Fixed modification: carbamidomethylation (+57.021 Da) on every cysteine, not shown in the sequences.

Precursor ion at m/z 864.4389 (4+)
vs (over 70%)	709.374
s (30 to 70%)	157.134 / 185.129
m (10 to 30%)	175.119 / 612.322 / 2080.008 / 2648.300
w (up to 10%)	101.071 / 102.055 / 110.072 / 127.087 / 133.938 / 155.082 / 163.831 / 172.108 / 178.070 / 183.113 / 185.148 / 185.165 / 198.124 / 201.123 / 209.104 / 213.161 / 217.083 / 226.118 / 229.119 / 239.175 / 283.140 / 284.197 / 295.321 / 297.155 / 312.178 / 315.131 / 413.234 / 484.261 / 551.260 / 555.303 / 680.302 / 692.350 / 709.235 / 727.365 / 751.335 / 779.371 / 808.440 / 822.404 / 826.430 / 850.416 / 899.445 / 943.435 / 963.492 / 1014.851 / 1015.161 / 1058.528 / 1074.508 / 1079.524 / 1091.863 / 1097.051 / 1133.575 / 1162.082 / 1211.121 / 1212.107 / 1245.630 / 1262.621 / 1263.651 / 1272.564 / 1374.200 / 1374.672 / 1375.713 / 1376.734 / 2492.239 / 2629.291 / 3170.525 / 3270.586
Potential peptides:
  ALVEGEQVHAVELPGQPDRYELSEVPGAATHR (almost certain, 99%)
PTMs: none | Formula: C150H236N44O50 | Mass error: -0.3 ppm | Bonds covered: 19 of 31 | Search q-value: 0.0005 | From protein: Ferric uptake regulation protein (fur, Q0K348) | Residues: 49-80 | Taxon: Cupriavidus necator | Measured neutral mass: 3453.726 Da | Stretches of unproven order: A1-L2, G5-Q7, P14-Q16, P17-E24
Assignments:
ion	m/z
y(1) +R	175.119
y(2) +H	312.178
y(4) +AT	484.261
y(5) +A	555.303
y(6) +G	612.322
y(7) +P	709.374
y(8) +V	808.440
y(16)++	899.445
y(19) +PGQ	2080.008
y(20)++ +L	1097.051
y(22)++ +VE	1211.121
y(23) +A	2492.239
y(24) +H	2629.291
y(30)	3270.586
b(2) +AL	185.129
b(3) +V	284.197
b(4) +E	413.234
b(7) +GEQ	727.365
b(8) +V	826.430
b(9) +H	963.492
b(11) +AV	1133.575
b(12) +E	1262.621
b(13) +L	1375.713
b(29)+++	1014.851
y(7)-NH3	692.350
b(12)-NH3	1245.630
a(2)	157.134
int PG-CO	127.087
int PG	155.082
int LS-H2O	183.113
int LV-CO	185.165
int QP-CO	198.124
int LS	201.123
int HA	209.104
int LV	213.161
int SE	217.083
int QP	226.118
int VE	229.119
int PGQ	283.140
int PGAA	297.155
int GEQ	315.131
Imm-Q	101.071
Imm-E	102.055
Imm-H	110.072

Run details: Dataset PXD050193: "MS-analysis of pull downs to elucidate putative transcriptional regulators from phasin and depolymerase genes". Organism: Cupriavidus necator H16. Sample conditions: strain: Re2058/pCB113 (derived from H16); material: promoter pull-down eluate from crude protein extract; medium: mineral salts medium with canola oil and urea; treatment: promoter DNA pull-down. Enzyme used for proteolysis: trypsin. Analysis was carried out on Q Exactive HF. The peak lists were processed by MaxQuant, which moves fragments of known charge to their 1+ m/z.